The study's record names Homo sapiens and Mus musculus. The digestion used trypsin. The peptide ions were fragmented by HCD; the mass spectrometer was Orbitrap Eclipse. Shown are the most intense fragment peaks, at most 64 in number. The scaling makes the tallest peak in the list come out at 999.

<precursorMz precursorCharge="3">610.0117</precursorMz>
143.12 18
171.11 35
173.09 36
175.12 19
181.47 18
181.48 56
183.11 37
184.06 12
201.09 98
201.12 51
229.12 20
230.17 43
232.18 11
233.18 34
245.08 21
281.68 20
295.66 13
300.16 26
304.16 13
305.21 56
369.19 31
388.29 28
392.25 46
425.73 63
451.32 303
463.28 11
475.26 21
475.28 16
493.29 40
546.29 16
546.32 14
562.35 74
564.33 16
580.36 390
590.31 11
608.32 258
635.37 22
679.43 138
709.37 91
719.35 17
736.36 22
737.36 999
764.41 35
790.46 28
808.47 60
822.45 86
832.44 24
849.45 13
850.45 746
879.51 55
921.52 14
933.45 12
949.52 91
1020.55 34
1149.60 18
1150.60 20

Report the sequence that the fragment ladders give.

The 3+ precursor ion, m/z 610.0117, has neutral mass 1827.013 Da.

y ladder, read from the C-terminal end, beginning with water plus a proton (19.018):
y1 451.32: +432.30 = K(+304.21)
y2 580.36: +129.04 = E
y3 679.43: +99.07 = V
y4 808.47: +129.04 = E
y5 879.51: +71.04 = A
From the final y ion to the full peptide (MH+): 948.51 = unidentified residues

Take a proton (1.007) as the start and read the b series from the N-terminus:
b1 392.25: +391.24 = S with the terminal +304.21
b2 493.29: +101.04 = T
b3 608.32: +115.03 = D
b4 737.36: +129.04 = E
b5 850.45: +113.09 = L/I
b6 949.52: +99.07 = V
b7 1020.55: +71.03 = A
b8 1149.60: +129.05 = E
The last b ion falls 660.41 short of MH+ minus water, which corresponds to unidentified residues

The sequence assigned to this spectrum is (+304.21)-STDELVAEVEK(+304.21), and its computed mass is 1827.012 Da. Telling L from I takes more than these masses.

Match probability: 0.99
Assignments: y1 (451.32) | y2 (580.36) | y3 (679.43) | y4 (808.47) | y5 (879.51) | b1 (392.25) | b2 (493.29) | b3 (608.32) | b4 (737.36) | b5 (850.45) | b6 (949.52) | b7 (1020.55) | b8 (1149.60) | y2-H2O (562.35) | y2-H2O^2+ (281.68) | y4-H2O (790.46) | b2-H2O (475.28) | b3-H2O (590.31) | b4-H2O (719.35) | b5-H2O (832.44) | a4 (709.37) | a5 (822.45) | a6 (921.52) | VA-CO internal (143.12) | VA internal (171.11) | AE-CO internal (173.09) | AE internal (201.09) | EV-CO internal (201.12) | EV internal (229.12) | DE internal (245.08) | VAE internal (300.16) | cleaved tag (305.21) | b8 13C (1150.60)